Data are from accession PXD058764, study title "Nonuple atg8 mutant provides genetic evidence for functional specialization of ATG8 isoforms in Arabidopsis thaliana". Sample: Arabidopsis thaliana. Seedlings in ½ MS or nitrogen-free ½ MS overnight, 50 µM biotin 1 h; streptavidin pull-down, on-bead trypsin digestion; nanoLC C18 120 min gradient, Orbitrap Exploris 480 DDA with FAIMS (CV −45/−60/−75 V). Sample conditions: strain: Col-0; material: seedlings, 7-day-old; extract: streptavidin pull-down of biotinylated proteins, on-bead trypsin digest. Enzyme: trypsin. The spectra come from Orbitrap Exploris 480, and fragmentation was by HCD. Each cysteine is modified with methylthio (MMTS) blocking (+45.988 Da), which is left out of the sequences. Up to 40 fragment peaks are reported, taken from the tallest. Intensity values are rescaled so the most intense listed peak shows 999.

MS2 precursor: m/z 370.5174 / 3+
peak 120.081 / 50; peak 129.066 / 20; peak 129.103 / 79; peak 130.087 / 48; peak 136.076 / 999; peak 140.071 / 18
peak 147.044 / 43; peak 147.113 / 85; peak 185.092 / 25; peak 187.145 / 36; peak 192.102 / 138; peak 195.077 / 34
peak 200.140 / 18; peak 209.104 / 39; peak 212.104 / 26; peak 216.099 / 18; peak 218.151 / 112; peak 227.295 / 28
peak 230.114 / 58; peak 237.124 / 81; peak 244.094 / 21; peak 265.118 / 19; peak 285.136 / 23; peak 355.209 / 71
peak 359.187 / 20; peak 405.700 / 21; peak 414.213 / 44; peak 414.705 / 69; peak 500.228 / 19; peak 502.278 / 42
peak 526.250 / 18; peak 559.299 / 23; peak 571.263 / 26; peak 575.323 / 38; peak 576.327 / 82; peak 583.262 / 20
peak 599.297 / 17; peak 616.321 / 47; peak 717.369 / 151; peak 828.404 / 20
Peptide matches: {"YTQTNFHAK": "99%"}
Mass error: +0.2 ppm; Cleavages seen: 7 of 8; Measured neutral mass: 1108.530 Da; Residues whose order the peaks leave open: Y1-T2
Fragment assignments: y1 at 147.113, y2 at 218.151, y3 at 355.209, y4 at 502.278, y5 at 616.321, y6 at 717.369, y6++ at 359.187, b2 at 265.118, y1-H2O at 129.103, y1-NH3 at 130.087, y2-H2O at 200.140, y5-NH3 at 599.297, y7-NH3 at 828.404, y7-H2O++ at 414.213, y7-NH3++ at 414.705, a2 at 237.124, internal HA at 209.104, internal TQ-H2O at 212.104, internal TN at 216.099, internal TQ at 230.114, internal FH at 285.136, internal TNFH at 500.228, F immonium at 120.081, Y immonium at 136.076